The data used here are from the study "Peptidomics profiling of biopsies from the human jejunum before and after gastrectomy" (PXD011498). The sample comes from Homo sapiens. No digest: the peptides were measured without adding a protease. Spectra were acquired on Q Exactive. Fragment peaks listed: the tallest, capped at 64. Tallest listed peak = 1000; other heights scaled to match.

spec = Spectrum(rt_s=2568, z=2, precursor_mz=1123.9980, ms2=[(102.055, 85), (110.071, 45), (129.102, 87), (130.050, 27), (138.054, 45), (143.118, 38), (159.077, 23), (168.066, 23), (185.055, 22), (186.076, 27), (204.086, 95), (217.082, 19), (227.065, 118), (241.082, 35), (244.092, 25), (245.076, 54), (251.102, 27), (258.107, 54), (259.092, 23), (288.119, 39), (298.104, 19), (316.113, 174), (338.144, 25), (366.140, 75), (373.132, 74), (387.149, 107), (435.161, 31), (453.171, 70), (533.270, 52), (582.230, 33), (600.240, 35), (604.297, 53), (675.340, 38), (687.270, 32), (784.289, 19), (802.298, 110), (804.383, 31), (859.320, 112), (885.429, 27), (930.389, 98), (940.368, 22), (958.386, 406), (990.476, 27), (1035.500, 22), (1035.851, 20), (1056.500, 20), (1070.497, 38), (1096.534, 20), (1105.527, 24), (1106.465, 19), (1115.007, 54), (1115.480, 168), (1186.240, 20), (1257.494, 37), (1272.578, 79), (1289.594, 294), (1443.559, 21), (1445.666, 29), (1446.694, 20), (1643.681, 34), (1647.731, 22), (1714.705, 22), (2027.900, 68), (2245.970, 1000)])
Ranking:
- (+42.01)-ADHSFSDGVPSDSVEAAKNASN - very high
Calculated mass: 2245.9723 Da | Error: +4.0 ppm | Explained intensity: 50% | Bonds covered: 13 of 21 | From protein: Nucleosome assembly protein 1-like 4 (NAP1L4, Q99733) | Location: 2-23 | Protein's organism: Homo sapiens | Order not fixed by the main ion series: A1-H3, P10-D12, S13-V14, K18-A20, S21-N22
Marked peaks: 533.270 is y5; 604.297 is y6; 675.340 is y7; 804.383 is y8; 990.476 is y10; 1289.594 is y13; 1445.666 is y15; 1647.731 is y17; 366.140 is b3; 453.171 is b4; 600.240 is b5; 687.270 is b6; 802.298 is b7; 859.320 is b8; 958.386 is b9; 1257.494 is b12; 1643.681 is b16; 1714.705 is b17; 2027.900 is b20; 885.429 is y9-H2O; 1272.578 is y13-NH3; 435.161 is b4-H2O; 582.230 is b5-H2O; 784.289 is b7-H2O; 940.368 is b9-H2O; 338.144 is a3; 930.389 is a9; 1115.480 is p-NH3^2; 159.077 is internal AS; 387.149 is internal PSDS; 102.055 is imm E; 110.071 is imm H